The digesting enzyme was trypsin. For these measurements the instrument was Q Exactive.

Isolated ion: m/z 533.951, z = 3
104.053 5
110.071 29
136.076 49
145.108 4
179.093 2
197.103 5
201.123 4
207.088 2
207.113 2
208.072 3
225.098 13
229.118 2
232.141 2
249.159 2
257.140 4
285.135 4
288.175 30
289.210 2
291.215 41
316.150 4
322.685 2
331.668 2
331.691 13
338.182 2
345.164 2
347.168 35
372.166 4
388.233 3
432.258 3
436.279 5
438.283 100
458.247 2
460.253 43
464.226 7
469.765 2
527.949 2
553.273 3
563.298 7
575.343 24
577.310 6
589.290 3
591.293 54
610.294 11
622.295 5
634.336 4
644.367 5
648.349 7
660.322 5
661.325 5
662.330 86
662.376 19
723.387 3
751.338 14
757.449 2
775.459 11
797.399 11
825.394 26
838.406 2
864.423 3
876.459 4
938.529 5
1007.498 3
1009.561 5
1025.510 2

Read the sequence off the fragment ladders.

The precursor ion (m/z 533.951, charge 3+) has a neutral mass of 1598.831 Da.

y series from the C-terminal end, starting value H2O + H+ (19.018):
y1 291.215: +272.197 = K(+144.10)
y2 438.283: +147.068 = F
y3 575.343: +137.060 = H
y4 662.376: +87.033 = S
y5 775.459: +113.083 = L/I
y6 938.529: +163.070 = Y
y7 1009.561: +71.032 = A
From the final y ion to the whole peptide (MH+): 590.28 = an unread stretch

b ladder, starting at 1.007 for a proton, read from the N-terminus:
b1 232.141: +231.134 = S with the terminal +144.10
b2 347.168: +115.027 = D
b3 460.253: +113.085 = L/I
b4 591.293: +131.040 = M
b5 662.330: +71.037 = A
b6 825.394: +163.064 = Y
b8 1025.510: +200.116 = a gap (could be L/I + S, or T + V, in either order)
Last b ion to whole peptide (MH+, less water): 556.32 = an unread stretch

Record: peptide [iTRAQ4plex]-SDIMAYLSHFK[iTRAQ4plex], matched; mass 1598.837 Da, calculated. The mass differences alone cannot distinguish L from I.

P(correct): 99%
Explained peaks:
438.283 → y2
662.330 → b5
591.293 → b4
136.076 → immonium Y
460.253 → b3
291.215 → y1
347.168 → b2
288.175 → y3²⁺
110.071 → immonium H
825.394 → b6
575.343 → y3
662.376 → y4
225.098 → int(SH)
331.691 → y4²⁺
797.399 → a6
775.459 → y5
563.298 → a4
104.053 → immonium M
938.529 → y6
197.103 → int(SH-CO)
644.367 → y4-H2O
1009.561 → y7
201.123 → int(LS)
285.135 → int(HF)
257.140 → int(HF-CO)
145.108 → tag ion
634.336 → a5
372.166 → int(SHF)
432.258 → a3
388.233 → y5²⁺
1007.498 → b8-H2O
527.949 → parent-H2O³⁺
232.141 → b1
229.118 → int(DI)
469.765 → y6²⁺
322.685 → y4-H2O²⁺
757.449 → y5-H2O
338.182 → int(LSH)
1025.510 → b8
207.088 → int(SH-H2O)